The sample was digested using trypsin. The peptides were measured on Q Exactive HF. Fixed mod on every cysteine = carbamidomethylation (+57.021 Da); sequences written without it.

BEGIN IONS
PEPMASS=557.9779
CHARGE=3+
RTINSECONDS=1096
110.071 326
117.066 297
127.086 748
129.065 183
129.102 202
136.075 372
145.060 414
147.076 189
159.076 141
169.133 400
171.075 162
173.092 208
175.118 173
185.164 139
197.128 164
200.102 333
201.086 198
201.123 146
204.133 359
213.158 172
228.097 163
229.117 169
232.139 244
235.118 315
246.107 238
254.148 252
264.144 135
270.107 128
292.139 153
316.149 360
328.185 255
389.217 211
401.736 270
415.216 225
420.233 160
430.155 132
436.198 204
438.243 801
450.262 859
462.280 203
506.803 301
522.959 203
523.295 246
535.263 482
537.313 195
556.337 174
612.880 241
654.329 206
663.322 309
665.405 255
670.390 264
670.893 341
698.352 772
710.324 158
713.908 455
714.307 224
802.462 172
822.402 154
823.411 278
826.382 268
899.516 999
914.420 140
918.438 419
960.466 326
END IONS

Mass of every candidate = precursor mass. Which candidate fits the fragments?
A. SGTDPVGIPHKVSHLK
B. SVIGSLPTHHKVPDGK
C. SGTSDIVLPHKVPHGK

Option: C; peptide: SGTSDIVLPHKVPHGK. Counting the matched b and y ions gives 3 for A, 1 for B and 15 for C.

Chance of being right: 0.99
Fragment matches:
mz,ion
110.071,H immonium
117.066,a2+
129.102,y1-H2O+
145.060,b2+
204.133,y2+
228.097,b3-H2O+
246.107,b3+
292.139,internal-PHG
316.149,internal-SDI
328.185,internal-DIV
401.736,y7++
415.216,internal-SDIV
420.233,y4-H2O+
430.155,b5-H2O+
438.243,y4+
450.262,y8++
462.280,internal-PHKV
506.803,y9++
537.313,y5+
556.337,y10++
612.880,y11++
665.405,y6+
670.390,y12++
670.893,y12++ 13C
713.908,y13++
802.462,y7+
899.516,y8+